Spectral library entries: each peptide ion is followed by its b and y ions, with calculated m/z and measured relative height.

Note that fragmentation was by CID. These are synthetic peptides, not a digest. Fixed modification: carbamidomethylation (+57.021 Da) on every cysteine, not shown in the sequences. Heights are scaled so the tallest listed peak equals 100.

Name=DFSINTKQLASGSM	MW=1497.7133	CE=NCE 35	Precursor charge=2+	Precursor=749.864
Peak;m/z;I(rel);Annotation
1;237.090;6;y2
2;263.103;4;b2
3;294.112;10;y3
4;350.135;6;b3
5;381.144;27;y4
6;403.706;1;b7^2
7;411.213;1;y8^2
8;452.181;25;y5
9;463.219;5;b4
10;518.758;1;y10^2
11;524.277;1;b9^2
12;559.796;6;b10^2
13;565.265;12;y6
14;575.300;4;y11^2
15;577.262;6;b5
16;603.312;12;b11^2
17;618.816;15;y12^2
18;631.822;14;b12^2
19;675.338;65;b13^2
20;678.309;10;b6
21;692.350;4;y13^2
22;693.324;17;y7
23;806.404;8;b7
24;821.419;15;y8
25;922.466;16;y9
26;934.463;13;b8
27;1036.509;50;y10
28;1047.547;63;b9
29;1118.584;100;b10
30;1149.593;6;y11
31;1205.616;33;b11
32;1236.625;5;y12
33;1262.638;11;b12
34;1349.670;2;b13

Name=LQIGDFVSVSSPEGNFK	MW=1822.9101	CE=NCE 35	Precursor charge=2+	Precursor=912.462
Peak;m/z;I(rel);Annotation
1;294.181;2;y2
2;355.234;3;b3
3;408.224;1;y3
4;412.255;1;b4
5;433.206;1;y8^2
6;465.246;6;y4
7;482.740;1;y9^2
8;526.256;1;y10^2
9;527.282;6;b5
10;575.791;1;y11^2
11;594.288;1;y5
12;649.325;1;y12^2
13;674.351;9;b6
14;691.341;43;y6
15;706.838;1;y13^2
16;773.419;35;b7
17;778.373;43;y7
18;791.891;23;y15^2
19;860.451;11;b8
20;865.405;94;y8
21;959.520;21;b9
22;964.473;27;y9
23;1046.552;11;b10
24;1051.505;100;y10
25;1133.584;8;b11
26;1150.574;29;y11
27;1230.636;1;b12
28;1297.642;17;y12
29;1359.679;3;b13
30;1412.669;5;y13
31;1416.701;1;b14
32;1469.691;17;y14
33;1530.743;4;b15
34;1582.775;17;y15
35;1677.812;2;b16

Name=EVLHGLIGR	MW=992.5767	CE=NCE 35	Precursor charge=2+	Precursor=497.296
Peak;m/z;I(rel);Annotation
1;175.119;4;y1
2;229.118;11;b2
3;232.140;13;y2
4;258.169;1;y5^2
5;325.187;1;b6^2
6;326.698;84;y6^2
7;342.202;2;b3
8;345.224;18;y3
9;383.240;71;y7^2
10;410.240;1;b8^2
11;432.774;22;y8^2
12;458.309;14;y4
13;479.261;52;b4
14;515.330;100;y5
15;536.283;5;b5
16;649.367;6;b6
17;652.389;48;y6
18;762.451;7;b7
19;765.473;21;y7
20;819.472;3;b8
21;864.541;1;y8

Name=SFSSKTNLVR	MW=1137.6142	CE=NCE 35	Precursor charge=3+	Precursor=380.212
Peak;m/z;I(rel);Annotation
1;137.597;1;y2^2
2;175.119;1;y1
3;194.139;1;y3^2
4;235.108;15;b2
5;251.161;1;y4^2
6;269.137;1;b5^2
7;274.187;1;y2
8;301.685;1;y5^2
9;319.661;1;b6^2
10;322.140;1;b3
11;365.732;1;y6^2
12;376.682;1;b7^2
13;387.271;1;y3
14;409.172;2;b4
15;409.248;2;y7^2
16;433.224;1;b8^2
17;452.764;100;y8^2
18;501.314;1;y4
19;526.298;1;y9^2
20;537.267;1;b5
21;602.362;1;y5
22;638.314;1;b6
23;730.457;1;y6
24;752.357;1;b7
25;865.441;1;b8

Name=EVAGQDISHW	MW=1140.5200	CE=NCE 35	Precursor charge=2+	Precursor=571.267
Peak;m/z;I(rel);Annotation
1;205.097;9;y1
2;229.118;10;b2
3;300.155;3;b3
4;329.153;1;y5^2
5;342.156;17;y2
6;357.177;2;b4
7;393.182;7;y6^2
8;421.693;11;y7^2
9;429.188;78;y3
10;457.212;83;y8^2
11;469.222;4;b9^2
12;485.235;8;b5
13;506.746;3;y9^2
14;542.272;35;y4
15;600.262;3;b6
16;657.299;100;y5
17;713.346;5;b7
18;785.358;14;y6
19;800.378;1;b8
20;842.379;40;y7
21;913.416;54;y8
22;937.437;6;b9
23;1012.485;1;y9

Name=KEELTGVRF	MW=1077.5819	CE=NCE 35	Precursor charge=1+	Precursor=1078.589
Peak;m/z;I(rel);Annotation
1;322.187;1;y2
2;387.187;1;b3
3;421.256;1;y3
4;478.277;3;y4
5;500.271;3;b4
6;579.325;4;y5
7;601.319;3;b5
8;658.341;2;b6
9;692.409;53;y6
10;757.409;13;b7
11;821.452;100;y7
12;913.510;51;b8
13;950.494;7;y8

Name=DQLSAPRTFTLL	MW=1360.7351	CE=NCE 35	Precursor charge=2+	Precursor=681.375
Peak;m/z;I(rel);Annotation
1;244.093;19;b2
2;245.186;8;y2
3;346.234;3;y3
4;357.177;17;b3
5;424.255;1;y7^2
6;435.227;1;b8^2
7;444.209;14;b4
8;493.302;4;y4
9;503.290;2;y9^2
10;508.762;3;b9^2
11;515.246;12;b5
12;559.285;25;b10^2
13;559.832;25;y10^2
14;594.350;8;y5
15;612.299;4;b6
16;615.828;85;b11^2
17;623.861;19;y11^2
18;750.451;4;y6
19;768.400;7;b7
20;847.504;100;y7
21;869.448;7;b8
22;918.541;30;y8
23;1005.573;55;y9
24;1016.516;11;b9
25;1117.564;26;b10
26;1118.657;26;y10
27;1230.648;4;b11
28;1246.715;1;y11

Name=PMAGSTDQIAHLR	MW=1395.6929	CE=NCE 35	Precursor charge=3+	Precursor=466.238
Peak;m/z;I(rel);Annotation
1;175.119;2;y1
2;213.135;1;y3^2
3;229.101;10;b2
4;248.653;3;y4^2
5;288.203;4;y2
6;300.138;3;b3
7;305.195;1;y5^2
8;357.159;1;b4
9;369.224;4;y6^2
10;425.262;8;y3
11;426.738;3;y7^2
12;444.191;4;b5
13;477.262;1;y8^2
14;496.299;18;y4
15;520.778;2;y9^2
16;545.239;1;b6
17;549.289;17;y10^2
18;555.256;3;b11^2
19;584.807;100;y11^2
20;609.383;5;y5
21;611.798;1;b12^2
22;650.327;32;y12^2
23;660.266;5;b7
24;737.442;1;y6
25;788.324;6;b8
26;852.469;1;y7
27;901.408;1;b9
28;953.516;1;y8
29;972.445;1;b10
30;1040.548;1;y9
31;1097.570;1;y10

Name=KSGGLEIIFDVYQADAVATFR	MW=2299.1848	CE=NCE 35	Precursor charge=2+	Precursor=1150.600
Peak;m/z;I(rel);Annotation
1;322.187;1;y2
2;330.177;1;b4
3;423.235;10;y3
4;443.261;9;b5
5;494.272;35;y4
6;571.285;2;y10^2
7;572.304;21;b6
8;580.322;1;b11^2
9;593.341;14;y5
10;664.378;100;y6
11;678.333;5;y12^2
12;685.388;44;b7
13;761.401;2;b14^2
14;779.405;28;y7
15;798.472;61;b8
16;808.409;2;y14^2
17;850.442;45;y8
18;854.433;3;b16^2
19;903.967;3;b17^2
20;929.473;5;y16^2
21;939.486;2;b18^2
22;945.540;40;b9
23;978.500;47;y9
24;1014.525;7;y18^2
25;1060.567;61;b10
26;1063.544;6;b20^2
27;1086.552;10;y20^2
28;1141.564;79;y10
29;1159.636;10;b11